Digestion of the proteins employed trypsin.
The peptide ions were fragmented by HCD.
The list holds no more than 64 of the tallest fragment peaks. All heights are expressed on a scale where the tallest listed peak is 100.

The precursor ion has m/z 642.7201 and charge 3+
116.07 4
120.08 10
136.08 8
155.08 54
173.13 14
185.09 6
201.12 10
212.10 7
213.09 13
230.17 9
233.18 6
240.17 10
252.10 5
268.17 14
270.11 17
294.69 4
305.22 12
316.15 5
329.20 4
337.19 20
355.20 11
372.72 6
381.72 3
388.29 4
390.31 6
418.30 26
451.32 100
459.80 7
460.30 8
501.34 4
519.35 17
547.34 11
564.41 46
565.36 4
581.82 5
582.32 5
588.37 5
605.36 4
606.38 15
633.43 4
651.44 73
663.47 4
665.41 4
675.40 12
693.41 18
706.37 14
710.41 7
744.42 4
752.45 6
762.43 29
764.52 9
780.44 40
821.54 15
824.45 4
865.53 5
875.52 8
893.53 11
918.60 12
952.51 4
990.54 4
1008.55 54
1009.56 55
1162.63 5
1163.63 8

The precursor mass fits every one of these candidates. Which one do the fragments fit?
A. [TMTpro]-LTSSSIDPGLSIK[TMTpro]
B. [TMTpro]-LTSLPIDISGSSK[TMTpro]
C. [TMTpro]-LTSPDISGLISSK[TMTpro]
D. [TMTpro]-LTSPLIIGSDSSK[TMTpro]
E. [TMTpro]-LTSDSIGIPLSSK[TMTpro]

It's A: [TMTpro]-LTSSSIDPGLSIK[TMTpro]. Ion types: b and y; matched: 15 for A, 4 for B, 4 for C, 4 for D and 4 for E.

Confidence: 0.99
Labelled peaks: 155.08 [int. PG], 173.13 [int. SI-CO], 185.09 [int. DP-CO], 201.12 [int. SI], 213.09 [int. DP], 268.17 [int. PGL], 270.11 [int. DPG], 305.22 [cleaved tag], 316.15 [int. SID], 355.20 [int. PGLS], 390.31 [a1], 418.30 [b1], 451.32 [y1], 459.80 [y6++], 460.30 [y6++ isotope], 501.34 [b2-H2O], 519.35 [b2], 564.41 [y2], 588.37 [b3-H2O], 606.38 [b3], 633.43 [y3-H2O], 651.44 [y3], 665.41 [a4], 675.40 [b4-H2O], 693.41 [b4], 752.45 [a5], 762.43 [b5-H2O], 764.52 [y4], 780.44 [b5], 821.54 [y5], 865.53 [a6], 875.52 [b6-H2O], 893.53 [b6], 918.60 [y6], 990.54 [b7-H2O], 1008.55 [b7], 1009.56 [b7 isotope], 1162.63 [b9]